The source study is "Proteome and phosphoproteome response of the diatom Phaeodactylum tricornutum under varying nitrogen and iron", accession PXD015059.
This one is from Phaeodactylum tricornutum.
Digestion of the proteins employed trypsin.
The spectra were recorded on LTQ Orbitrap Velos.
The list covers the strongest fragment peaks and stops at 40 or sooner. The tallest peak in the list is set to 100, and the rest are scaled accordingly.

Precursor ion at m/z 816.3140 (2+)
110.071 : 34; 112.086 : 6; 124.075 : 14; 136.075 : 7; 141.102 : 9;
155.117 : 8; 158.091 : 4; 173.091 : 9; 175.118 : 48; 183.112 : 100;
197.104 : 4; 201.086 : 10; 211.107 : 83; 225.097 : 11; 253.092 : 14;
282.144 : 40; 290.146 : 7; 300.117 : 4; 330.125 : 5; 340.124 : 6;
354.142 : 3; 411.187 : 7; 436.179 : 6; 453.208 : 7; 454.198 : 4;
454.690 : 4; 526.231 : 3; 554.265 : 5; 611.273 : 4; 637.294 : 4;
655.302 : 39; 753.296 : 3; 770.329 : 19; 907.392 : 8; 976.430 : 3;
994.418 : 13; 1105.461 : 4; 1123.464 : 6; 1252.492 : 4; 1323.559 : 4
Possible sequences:
- (+42.01)-S(+79.97)VAEESHDTTYDR (prob. 99%)
Calculated monoisotopic mass: 1630.6148 Da; Error: -0.8 ppm; Explained intensity: 73%; Backbone bonds with an ion: 11 of 12; Protein's organism: Phaeodactylum tricornutum; Measured neutral mass: 1630.613 Da; Order taken from the database: S1-V2
Matched peaks:
110.071: imm. H
112.086: imm. R-NH3
136.075: imm. Y
158.091: y(1)-NH3+
173.091: AE-CO internal
175.118: y(1)+
197.104: SH-CO internal
201.086: AE internal
211.107: b(2)-H3PO4+
225.097: SH internal
253.092: HD internal
282.144: b(3)-H3PO4+
290.146: y(2)+
340.124: SHD internal
354.142: ESH internal
411.187: b(4)-H3PO4+
436.179: y(3)-NH3+
453.208: y(3)+
454.198: y(7)++
554.265: y(4)+
637.294: y(5)-H2O+
655.302: y(5)+
753.296: y(6)-NH3+
770.329: y(6)+
907.392: y(7)+
994.418: y(8)+
1105.461: y(9)-H2O+
1123.464: y(9)+
1252.492: y(10)+
1323.559: y(11)+